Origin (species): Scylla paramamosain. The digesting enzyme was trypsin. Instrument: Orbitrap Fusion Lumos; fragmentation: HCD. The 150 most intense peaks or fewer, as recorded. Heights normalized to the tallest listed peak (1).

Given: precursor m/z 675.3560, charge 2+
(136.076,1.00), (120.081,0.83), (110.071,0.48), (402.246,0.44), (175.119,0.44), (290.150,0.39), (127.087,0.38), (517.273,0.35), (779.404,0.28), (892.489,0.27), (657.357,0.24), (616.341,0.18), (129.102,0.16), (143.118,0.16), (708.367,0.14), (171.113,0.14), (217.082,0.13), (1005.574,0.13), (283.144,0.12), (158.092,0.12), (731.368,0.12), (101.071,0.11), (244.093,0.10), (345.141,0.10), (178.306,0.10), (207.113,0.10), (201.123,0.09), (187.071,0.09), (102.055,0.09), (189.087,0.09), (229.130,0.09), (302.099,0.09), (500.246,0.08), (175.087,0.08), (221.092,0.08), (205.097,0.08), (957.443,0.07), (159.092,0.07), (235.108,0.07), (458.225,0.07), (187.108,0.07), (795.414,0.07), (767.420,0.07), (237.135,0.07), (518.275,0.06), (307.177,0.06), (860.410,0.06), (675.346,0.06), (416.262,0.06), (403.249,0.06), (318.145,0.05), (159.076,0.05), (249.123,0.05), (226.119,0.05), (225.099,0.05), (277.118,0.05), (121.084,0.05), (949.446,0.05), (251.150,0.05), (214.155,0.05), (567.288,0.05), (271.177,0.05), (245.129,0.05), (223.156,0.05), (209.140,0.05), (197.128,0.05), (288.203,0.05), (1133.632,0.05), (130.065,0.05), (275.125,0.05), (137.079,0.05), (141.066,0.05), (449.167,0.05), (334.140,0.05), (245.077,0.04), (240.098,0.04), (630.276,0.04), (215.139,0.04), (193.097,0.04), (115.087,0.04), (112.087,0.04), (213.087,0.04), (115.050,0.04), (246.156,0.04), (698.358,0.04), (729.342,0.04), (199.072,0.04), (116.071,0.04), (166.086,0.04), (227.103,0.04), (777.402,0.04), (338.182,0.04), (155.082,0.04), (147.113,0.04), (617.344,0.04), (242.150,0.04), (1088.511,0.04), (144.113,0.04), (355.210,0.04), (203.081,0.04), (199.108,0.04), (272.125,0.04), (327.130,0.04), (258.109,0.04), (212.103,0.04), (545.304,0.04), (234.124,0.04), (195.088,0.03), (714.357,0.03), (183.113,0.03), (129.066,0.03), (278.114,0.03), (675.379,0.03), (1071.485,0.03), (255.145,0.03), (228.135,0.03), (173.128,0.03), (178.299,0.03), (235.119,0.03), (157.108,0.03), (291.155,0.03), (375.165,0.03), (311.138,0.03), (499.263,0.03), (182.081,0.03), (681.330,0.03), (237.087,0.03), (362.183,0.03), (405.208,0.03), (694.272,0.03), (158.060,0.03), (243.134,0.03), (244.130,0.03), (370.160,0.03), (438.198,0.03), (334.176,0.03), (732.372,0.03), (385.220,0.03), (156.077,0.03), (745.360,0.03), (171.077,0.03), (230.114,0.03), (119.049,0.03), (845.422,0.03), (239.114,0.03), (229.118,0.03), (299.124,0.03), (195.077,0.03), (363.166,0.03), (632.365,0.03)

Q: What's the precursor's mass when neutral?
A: 1348.697 Da, calculated as (m/z − 1.00728) × 2.

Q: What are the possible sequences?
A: SEQLLAYEQLR
Reliability: high

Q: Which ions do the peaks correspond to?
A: Imm-Q 101.071, Imm-E 102.055, Imm-R-NH3 112.087, Imm-Y 136.076, Imm-Y M+1 137.079, y(1)-H2O 157.108, y(1)-NH3 158.092, y(1) 175.119, a(2) 189.087, b(2)-H2O 199.072, b(2) 217.082, y(2)-NH3 271.177, y(2) 288.203, b(3)-H2O 327.130, b(3) 345.141, y(3) 416.262, b(4) 458.225, y(4) 545.304, y(5) 708.367, y(6) 779.404, y(7) 892.489, y(8) 1005.574, y(9) 1133.632

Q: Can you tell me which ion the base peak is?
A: m/z 136.076 is identified as Imm-Y, representing the immonium ion of tyrosine.

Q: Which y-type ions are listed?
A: y1, y2, y3, y4, y5, y6, y7, y8 and y9.

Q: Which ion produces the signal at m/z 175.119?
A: That's y(1) at m/z 175.119, in other words the last residue (R), charge 1+.

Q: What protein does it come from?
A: Uncharacterized protein (O3P69_020169, A0AAW0TK34), residues 165 to 175.